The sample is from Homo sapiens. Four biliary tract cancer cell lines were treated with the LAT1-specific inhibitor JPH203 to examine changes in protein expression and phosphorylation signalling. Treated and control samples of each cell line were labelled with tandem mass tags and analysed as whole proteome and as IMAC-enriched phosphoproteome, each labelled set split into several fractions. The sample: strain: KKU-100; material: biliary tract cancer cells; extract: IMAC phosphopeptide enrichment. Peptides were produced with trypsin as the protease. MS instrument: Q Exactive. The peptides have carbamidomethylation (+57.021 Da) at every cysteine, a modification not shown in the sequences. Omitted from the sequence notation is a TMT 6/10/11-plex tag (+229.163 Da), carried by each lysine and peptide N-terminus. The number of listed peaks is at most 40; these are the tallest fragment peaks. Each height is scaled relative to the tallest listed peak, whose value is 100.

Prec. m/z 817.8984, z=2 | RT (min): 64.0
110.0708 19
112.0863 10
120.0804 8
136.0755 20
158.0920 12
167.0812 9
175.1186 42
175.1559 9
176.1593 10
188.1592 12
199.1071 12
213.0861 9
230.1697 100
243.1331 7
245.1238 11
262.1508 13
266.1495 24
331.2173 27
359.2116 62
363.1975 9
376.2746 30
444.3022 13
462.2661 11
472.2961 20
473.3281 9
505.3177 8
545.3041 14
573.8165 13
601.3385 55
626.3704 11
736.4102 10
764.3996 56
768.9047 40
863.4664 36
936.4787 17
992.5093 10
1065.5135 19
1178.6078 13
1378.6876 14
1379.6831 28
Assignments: imm(R-NH3) (112.0863) | imm(Y) (136.0755) | y1-NH3 (158.0920) | y1 (175.1186) | intact tag (230.1697) | IE internal (243.1331) | y2-NH3 (245.1238) | y2 (262.1508) | a1 (331.2173) | b1 (359.2116) | y3 (363.1975) | a2 (444.3022) | y4 (462.2661) | b2 (472.2961) | y5-H3PO4 (545.3041) | b3 (601.3385) | a4 (736.4102) | b4 (764.3996) | precursor-H3PO4 2+ (768.9047) | b5 (863.4664) | y8-H3PO4 (936.4787) | b6 (992.5093) | y9-H3PO4 (1065.5135) | y10-H3PO4 (1178.6078)
Proposed peptides:
#1 EIEYVET[Phospho]VTSR (confidence 0.99)
Monoisotopic mass: 1633.7803 Da; Mass error: +1.2 ppm; Bonds covered: 10 of 10; Neutral mass: 1633.782 Da; Stretches of unproven order: none